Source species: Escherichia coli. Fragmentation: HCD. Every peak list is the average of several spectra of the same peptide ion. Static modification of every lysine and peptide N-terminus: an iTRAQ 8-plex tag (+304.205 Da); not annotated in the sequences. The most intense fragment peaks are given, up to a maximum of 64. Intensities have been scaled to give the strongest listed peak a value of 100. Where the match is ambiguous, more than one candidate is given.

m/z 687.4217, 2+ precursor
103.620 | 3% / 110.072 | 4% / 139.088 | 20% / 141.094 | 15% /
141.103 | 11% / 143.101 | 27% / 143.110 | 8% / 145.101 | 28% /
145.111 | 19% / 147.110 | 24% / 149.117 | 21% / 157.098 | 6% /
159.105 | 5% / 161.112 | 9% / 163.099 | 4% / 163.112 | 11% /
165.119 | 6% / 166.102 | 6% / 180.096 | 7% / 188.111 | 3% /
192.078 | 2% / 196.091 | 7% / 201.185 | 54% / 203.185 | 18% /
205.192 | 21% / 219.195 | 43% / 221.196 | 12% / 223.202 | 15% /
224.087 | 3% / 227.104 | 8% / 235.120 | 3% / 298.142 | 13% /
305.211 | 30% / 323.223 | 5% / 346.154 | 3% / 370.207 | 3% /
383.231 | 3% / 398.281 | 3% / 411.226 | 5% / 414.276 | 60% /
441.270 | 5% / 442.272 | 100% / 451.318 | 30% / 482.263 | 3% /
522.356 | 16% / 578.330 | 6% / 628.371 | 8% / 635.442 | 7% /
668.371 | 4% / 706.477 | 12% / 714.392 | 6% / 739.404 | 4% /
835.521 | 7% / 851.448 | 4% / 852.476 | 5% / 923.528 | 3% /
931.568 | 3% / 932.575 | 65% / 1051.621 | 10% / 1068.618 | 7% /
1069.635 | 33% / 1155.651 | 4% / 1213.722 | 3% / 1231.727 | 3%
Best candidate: HPEALAK (99%)
Formula: C48[13C]14H104N16[15N]2O16
Theoretical neutral mass: 1372.8288 Da
Share of listed intensity explained: 41%
Protein: Catalase-peroxidase (katG, P13029)
Position in protein: 208-214
Peak annotations: 110.072 is immonium H; 298.142 is internal PEA; 305.211 is tag ion; 370.207 is b4²⁺; 411.226 is internal PEAL; 414.276 is a1; 442.272 is b1; 451.318 is y1; 482.263 is internal PEALA; 522.356 is y2; 635.442 is y3; 668.371 is b3; 706.477 is y4; 739.404 is b4; 835.521 is y5; 923.528 is b6; 932.575 is y6